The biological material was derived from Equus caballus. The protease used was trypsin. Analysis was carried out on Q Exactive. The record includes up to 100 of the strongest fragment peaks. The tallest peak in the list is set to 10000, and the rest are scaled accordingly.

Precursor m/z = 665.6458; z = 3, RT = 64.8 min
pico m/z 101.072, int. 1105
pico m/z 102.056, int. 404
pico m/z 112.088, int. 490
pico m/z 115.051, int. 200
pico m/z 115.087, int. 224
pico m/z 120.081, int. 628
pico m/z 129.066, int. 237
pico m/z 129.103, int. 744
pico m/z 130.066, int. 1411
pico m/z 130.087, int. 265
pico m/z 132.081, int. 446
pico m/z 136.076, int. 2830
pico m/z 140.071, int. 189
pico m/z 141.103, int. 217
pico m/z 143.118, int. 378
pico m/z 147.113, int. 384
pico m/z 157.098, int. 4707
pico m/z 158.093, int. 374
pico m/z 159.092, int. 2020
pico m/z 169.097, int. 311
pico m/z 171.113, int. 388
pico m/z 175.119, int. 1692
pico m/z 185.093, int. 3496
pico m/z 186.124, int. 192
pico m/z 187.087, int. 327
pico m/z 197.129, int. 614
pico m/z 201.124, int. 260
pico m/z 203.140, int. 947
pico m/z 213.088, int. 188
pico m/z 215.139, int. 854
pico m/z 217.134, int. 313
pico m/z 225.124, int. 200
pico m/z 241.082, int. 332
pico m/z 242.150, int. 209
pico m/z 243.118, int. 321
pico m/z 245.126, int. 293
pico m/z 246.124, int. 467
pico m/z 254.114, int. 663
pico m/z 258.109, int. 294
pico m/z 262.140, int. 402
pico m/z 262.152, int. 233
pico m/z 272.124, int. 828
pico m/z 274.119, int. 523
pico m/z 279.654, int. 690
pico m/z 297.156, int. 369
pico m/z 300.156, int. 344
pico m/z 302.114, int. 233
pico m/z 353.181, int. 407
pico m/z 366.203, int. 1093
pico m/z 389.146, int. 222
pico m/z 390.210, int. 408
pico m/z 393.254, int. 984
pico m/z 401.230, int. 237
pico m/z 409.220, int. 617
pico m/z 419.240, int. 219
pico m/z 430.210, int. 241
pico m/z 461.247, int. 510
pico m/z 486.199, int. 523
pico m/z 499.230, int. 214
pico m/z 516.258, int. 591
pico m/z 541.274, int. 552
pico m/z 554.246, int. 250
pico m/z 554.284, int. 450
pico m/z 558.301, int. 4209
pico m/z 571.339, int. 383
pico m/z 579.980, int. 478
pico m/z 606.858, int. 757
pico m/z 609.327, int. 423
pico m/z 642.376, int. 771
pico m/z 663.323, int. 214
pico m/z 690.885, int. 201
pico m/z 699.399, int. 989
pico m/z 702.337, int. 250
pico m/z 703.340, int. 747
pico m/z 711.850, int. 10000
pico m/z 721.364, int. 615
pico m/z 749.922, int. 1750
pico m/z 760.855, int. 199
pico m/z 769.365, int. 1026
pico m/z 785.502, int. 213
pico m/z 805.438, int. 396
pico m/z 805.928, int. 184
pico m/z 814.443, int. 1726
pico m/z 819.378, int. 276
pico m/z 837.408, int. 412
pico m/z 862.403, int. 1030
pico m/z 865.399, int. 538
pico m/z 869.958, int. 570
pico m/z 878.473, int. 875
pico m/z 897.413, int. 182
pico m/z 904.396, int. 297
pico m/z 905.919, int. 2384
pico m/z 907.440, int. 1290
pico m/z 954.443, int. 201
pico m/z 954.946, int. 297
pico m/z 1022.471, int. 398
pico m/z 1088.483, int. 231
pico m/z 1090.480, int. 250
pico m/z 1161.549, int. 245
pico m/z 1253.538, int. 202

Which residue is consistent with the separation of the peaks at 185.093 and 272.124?
The residue matching the gap of 87.031 is serine (S), residue mass 87.032.

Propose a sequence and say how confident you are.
{"SPSWDPFRDWYPAQSR": "99%"}

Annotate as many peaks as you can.
101.072 [imm. Q] | 112.088 [imm. R-NH3] | 120.081 [imm. F] | 136.076 [imm. Y] | 141.103 [int. PA-CO] | 157.098 [a2+] | 158.093 [y1-NH3+] | 159.092 [imm. W] | 169.097 [int. PA] | 175.119 [y1+] | 185.093 [b2+] | 213.088 [int. DP] | 245.126 [y2-NH3+] | 246.124 [int. SW-CO] | 254.114 [b3-H2O+] | 262.152 [y2+] | 272.124 [b3+] | 274.119 [int. SW] | 279.654 [y5++] | 297.156 [int. PAQ] | 302.114 [int. WD] | 389.146 [int. SWD] | 390.210 [y3+] | 401.230 [int. PFR] | 461.247 [y4+] | 486.199 [int. PSWD] | 516.258 [int. DPFR] | 541.274 [y5-NH3+] | 558.301 [y5+] | 663.323 [y10++] | 702.337 [int. PFRDW] | 711.850 [y11++] | 721.364 [y6+] | 760.855 [y12-NH3++] | 769.365 [y12++] | 862.403 [y13++] | 865.399 [int. PFRDWY] | 897.413 [y14-NH3++] | 905.919 [y14++] | 907.440 [y7+] | 954.443 [y15++] | 954.946 [y15++ isotope] | 1022.471 [y8+] | 1088.483 [b9+] | 1161.549 [y9-NH3+]